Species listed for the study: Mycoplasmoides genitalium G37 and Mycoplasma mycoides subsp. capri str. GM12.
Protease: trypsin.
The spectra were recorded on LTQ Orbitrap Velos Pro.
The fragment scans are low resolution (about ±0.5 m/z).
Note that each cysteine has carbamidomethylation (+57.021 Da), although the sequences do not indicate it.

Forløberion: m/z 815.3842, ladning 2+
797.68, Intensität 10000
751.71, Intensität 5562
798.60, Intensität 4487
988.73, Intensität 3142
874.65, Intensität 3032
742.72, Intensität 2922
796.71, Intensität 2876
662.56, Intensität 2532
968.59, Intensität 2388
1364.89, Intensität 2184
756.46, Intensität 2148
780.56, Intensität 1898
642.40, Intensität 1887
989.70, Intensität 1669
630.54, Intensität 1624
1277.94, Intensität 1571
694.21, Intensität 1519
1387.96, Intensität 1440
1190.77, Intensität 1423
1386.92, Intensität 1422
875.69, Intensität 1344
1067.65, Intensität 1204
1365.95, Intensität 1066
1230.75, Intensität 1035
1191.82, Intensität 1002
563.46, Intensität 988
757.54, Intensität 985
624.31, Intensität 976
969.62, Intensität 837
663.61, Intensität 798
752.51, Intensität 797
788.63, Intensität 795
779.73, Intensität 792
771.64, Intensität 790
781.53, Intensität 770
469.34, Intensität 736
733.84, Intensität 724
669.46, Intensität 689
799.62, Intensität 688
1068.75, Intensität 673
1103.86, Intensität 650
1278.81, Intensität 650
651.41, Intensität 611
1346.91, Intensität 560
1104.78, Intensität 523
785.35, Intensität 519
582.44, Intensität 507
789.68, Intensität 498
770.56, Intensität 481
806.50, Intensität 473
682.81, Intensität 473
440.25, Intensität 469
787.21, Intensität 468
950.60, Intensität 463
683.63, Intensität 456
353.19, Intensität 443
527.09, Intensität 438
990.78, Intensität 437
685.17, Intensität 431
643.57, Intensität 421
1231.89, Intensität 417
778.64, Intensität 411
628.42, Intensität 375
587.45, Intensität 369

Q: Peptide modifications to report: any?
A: The answer is no.

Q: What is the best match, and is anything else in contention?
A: GAHSSSDNPDVYRPK, confident

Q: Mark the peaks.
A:
563.46 → y4
662.56 → y5 +V
874.65 → y7 +PD
988.73 → y8 +N
1103.86 → y9 +D
1190.77 → y10 +S
1277.94 → y11 +S
1364.89 → y12 +S
751.71 → y13 2+ +H
787.21 → y14 2+ +A
440.25 → b5
642.40 → b7 +SD
756.46 → b8 +N
968.59 → b10 +PD
1067.65 → b11 +V
1230.75 → b12 +Y
1386.92 → b13 +R
694.21 → b13 2+
630.54 → y11-H2O 2+
1346.91 → y12-H2O
950.60 → b10-H2O
742.72 → b14 2+ or y13-H2O 2+
643.57 → b7 13C
663.61 → y5 13C
757.54 → b8 13C
875.69 → y7 13C
969.62 → b10 13C
989.70 → y8 13C
1068.75 → b11 13C
1104.78 → y9 13C
1191.82 → y10 13C
1231.89 → b12 13C
1278.81 → y11 13C
1365.95 → y12 13C
1387.96 → b13 13C

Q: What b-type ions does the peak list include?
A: b5, b7, b8, b10, b11, b12 and b13.

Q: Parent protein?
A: Pyruvate dehydrogenase E1 component subunit alpha (pdhA, A0AAE2EIG2, Mycoplasma mycoides), residues 262 to 276.